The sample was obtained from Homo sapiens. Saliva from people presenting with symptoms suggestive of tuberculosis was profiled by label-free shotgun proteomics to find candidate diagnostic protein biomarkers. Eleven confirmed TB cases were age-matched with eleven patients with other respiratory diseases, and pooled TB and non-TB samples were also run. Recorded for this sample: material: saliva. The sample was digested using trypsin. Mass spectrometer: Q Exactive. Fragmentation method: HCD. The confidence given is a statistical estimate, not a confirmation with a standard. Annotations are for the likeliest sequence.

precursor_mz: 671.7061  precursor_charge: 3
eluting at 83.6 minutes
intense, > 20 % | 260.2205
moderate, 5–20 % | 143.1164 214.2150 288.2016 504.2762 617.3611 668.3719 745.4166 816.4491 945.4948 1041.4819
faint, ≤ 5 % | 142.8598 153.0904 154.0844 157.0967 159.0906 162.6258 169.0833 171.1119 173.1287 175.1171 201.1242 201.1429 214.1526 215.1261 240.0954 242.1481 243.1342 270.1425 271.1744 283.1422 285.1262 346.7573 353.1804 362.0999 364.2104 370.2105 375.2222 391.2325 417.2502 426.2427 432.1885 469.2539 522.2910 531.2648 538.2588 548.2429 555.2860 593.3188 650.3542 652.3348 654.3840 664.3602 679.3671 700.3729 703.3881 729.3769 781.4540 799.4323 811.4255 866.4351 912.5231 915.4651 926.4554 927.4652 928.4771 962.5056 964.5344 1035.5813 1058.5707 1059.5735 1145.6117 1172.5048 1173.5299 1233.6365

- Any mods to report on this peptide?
  Negative.

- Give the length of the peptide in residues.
  Residues: 18.

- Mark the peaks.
  175.1171 (y(1)), 288.2016 (y(2)), 417.2502 (y(3)), 504.2762 (y(4)), 617.3611 (y(5)), 745.4166 (y(6)), 816.4491 (y(7)), 945.4948 (y(8)), 1058.5707 (y(9)), 1145.6117 (y(10)), 370.2105 (b(3)), 555.2860 (b(5)), 668.3719 (b(6)), 781.4540 (b(7)), 271.1744 (y(2)-NH3), 364.2104 (y(6)-H2O++), 799.4323 (y(7)-NH3), 928.4771 (y(8)-NH3), 664.3602 (y(12)-H2O++), 240.0954 (b(2)-NH3), 353.1804 (b(3)-NH3), 538.2588 (b(5)-NH3), 650.3542 (b(6)-H2O), 1059.5735 (y(9) isotope)

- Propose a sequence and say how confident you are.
  QQIQGLISSIEAQLSELR
Certainty: 0.99
Not ruled out: none

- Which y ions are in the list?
  y1, y2, y3, y4, y5, y6, y7, y8, y9 and y10.

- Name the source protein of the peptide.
  Keratin, type I cytoskeletal 13 (KRT13, P13646), residues 361 to 378.

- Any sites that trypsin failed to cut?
  Missed sites: 0.